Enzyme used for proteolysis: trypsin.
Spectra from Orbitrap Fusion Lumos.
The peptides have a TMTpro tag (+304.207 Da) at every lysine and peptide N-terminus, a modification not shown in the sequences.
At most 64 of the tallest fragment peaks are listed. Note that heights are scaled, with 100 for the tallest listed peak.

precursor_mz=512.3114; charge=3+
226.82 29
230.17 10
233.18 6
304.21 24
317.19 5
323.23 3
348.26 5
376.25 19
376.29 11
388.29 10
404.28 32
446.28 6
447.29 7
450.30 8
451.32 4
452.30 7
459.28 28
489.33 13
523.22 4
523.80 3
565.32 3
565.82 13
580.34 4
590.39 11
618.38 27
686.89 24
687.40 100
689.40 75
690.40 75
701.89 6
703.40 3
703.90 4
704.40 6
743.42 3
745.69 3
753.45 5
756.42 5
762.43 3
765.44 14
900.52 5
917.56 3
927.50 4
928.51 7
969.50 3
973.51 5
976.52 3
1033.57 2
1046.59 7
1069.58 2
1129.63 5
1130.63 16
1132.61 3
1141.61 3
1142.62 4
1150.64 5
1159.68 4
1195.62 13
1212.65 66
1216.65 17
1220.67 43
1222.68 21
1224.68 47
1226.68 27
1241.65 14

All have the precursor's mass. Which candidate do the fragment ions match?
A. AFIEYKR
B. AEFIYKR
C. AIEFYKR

C, AIEFYKR.

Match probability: 99%
Ion assignments:
304.21: y2^2+
917.56: y4
459.28: y4^2+
1046.59: y5
523.80: y5^2+
1159.68: y6
580.34: y6^2+
376.25: b1
489.33: b2
618.38: b3
765.44: b4
928.51: b5
753.45: y3-NH3
900.52: y4-NH3
348.26: a1